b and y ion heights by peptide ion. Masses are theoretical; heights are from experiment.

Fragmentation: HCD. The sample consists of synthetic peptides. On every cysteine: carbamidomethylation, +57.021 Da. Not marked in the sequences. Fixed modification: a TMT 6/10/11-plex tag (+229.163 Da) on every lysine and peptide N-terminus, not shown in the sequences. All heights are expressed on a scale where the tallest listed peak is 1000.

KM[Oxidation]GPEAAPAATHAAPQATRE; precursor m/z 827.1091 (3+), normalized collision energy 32
490.749 <180> [y9(2+)]
509.294 <280> [b5(2+)]
541.273 <130> [y10(2+)]
544.812 <340> [b6(2+)]
576.791 <60> [y11(2+)]
580.331 <1000> [b7(2+)]
660.836 <740> [y13(2+)]
664.376 <250> [b9(2+)]
699.894 <260> [b10(2+)]
701.358 <660> [y6]
750.418 <290> [b11(2+)]
772.395 <520> [y7]
796.395 <60> [y16(2+)]
818.948 <320> [b12(2+)]
843.432 <620> [y8]
854.466 <280> [b13(2+)]
889.985 <250> [b14(2+)]
980.491 <350> [y9]
1081.538 <200> [y10]
1088.617 <60> [b6]
1152.576 <100> [y11]
1159.655 <230> [b7]
1223.613 <120> [y12]
1320.666 <540> [y13]
1391.703 <110> [y14]
1462.740 <90> [y15]
1499.829 <60> [b11]

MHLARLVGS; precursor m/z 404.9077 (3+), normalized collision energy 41
106.050 <280> [y1]
163.071 <90> [y2]
249.638 <120> [b2(2+)]
306.180 <110> [b3(2+)]
341.699 <50> [b4(2+)]
361.211 <1000> [b1]
419.750 <230> [b5(2+)]
476.292 <20> [b6(2+)]
498.270 <780> [b2]
531.325 <60> [y5]
602.362 <360> [y6]
611.354 <130> [b3]
682.391 <100> [b4]
715.446 <150> [y7]

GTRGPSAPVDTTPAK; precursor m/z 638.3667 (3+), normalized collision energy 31
272.686 <270> [y3(2+)]
301.185 <20> [b4(2+)]
323.210 <40> [y4(2+)]
376.276 <120> [y1]
388.239 <10> [b2]
393.227 <30> [b6(2+)]
428.746 <80> [b7(2+)]
447.313 <80> [y2]
477.272 <50> [b8(2+)]
526.806 <110> [b9(2+)]
529.308 <30> [y8(2+)]
544.366 <800> [y3]
584.320 <1000> [b10(2+)]
634.843 <220> [b11(2+)]
645.413 <110> [y4]
685.380 <520> [y12(2+)]
746.461 <360> [y5]
769.412 <30> [b14(2+)]
856.484 <60> [b7]
861.488 <90> [y6]
960.556 <20> [y7]
1052.605 <20> [b9]
1057.609 <40> [y8]
1167.632 <60> [b10]
1268.680 <20> [b11]
1369.752 <60> [y12]

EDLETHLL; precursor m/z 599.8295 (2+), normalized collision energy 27
245.186 <50> [y2]
382.245 <60> [y3]
474.240 <40> [b2]
477.740 <1000> [b6(2+)]
483.293 <60> [y4]
534.282 <590> [b7(2+)]
587.324 <10> [b3]
716.366 <110> [b4]
725.419 <20> [y6]
817.414 <230> [b5]
954.473 <50> [b6]

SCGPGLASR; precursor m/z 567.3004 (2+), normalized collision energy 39
175.119 <980> [y1]
262.151 <120> [y2]
317.202 <340> [b1]
333.188 <100> [y3]
446.272 <20> [y4]
477.233 <260> [b2]
534.254 <400> [b3]
600.346 <240> [y6]
631.307 <20> [b4]
657.368 <290> [y7]
688.329 <1000> [b5]
801.413 <640> [b6]
817.398 <300> [y8]
872.450 <400> [b7]
959.482 <290> [b8]